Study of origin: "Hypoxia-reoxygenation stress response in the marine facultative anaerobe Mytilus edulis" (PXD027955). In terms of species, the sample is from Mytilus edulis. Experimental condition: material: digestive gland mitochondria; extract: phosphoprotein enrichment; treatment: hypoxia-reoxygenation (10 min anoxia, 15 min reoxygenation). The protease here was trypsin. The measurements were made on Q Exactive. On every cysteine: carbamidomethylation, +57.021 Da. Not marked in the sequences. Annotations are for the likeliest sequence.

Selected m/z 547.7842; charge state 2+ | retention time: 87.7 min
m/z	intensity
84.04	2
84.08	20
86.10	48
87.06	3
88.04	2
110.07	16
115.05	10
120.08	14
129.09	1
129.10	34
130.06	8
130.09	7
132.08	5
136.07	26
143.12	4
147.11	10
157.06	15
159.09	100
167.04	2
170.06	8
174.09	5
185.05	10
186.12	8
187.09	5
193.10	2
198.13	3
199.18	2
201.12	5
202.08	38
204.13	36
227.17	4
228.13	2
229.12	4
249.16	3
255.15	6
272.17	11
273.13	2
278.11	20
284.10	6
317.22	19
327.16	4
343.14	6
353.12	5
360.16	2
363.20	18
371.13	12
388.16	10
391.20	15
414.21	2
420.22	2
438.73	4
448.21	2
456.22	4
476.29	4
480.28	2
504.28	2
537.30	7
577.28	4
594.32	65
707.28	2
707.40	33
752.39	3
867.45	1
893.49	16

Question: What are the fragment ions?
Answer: immonium K-NH3 (84.08), immonium L/I (86.10), immonium N (87.06), internal GG (115.05), y1-H2O (129.10), y1-NH3 (130.09), immonium Y (136.07), y1 (147.11), immonium W (159.09), a2 (174.09), b2-NH3 (185.05), y2-H2O (186.12), b2 (202.08), y2 (204.13), internal LGG (228.13), internal GGY (278.11), y3 (317.22), a3 (360.16), b3-NH3 (371.13), b3 (388.16), internal LGGY (391.20), internal NWL (414.21), y8-NH3^2 (438.73), y4 (480.28), y5 (537.30), y6 (594.32), y7 (707.40), y8 (893.49)

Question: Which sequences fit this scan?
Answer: SNWLGGYIGK
Certainty: 99%

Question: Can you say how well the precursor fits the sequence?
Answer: The calculated m/z equals 547.7851; accordingly, the error equals -1.6 ppm.

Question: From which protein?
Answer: Potassium channel subfamily K member 9,Potassium channel subfamily K member 10,Potassium channel subfamily K member 16 (MEDL_19329, A0A8S3RDV3), residues 236 to 245.

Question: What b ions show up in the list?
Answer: b2 and b3.

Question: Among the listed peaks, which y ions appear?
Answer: y1, y2, y3, y4, y5, y6, y7 and y8.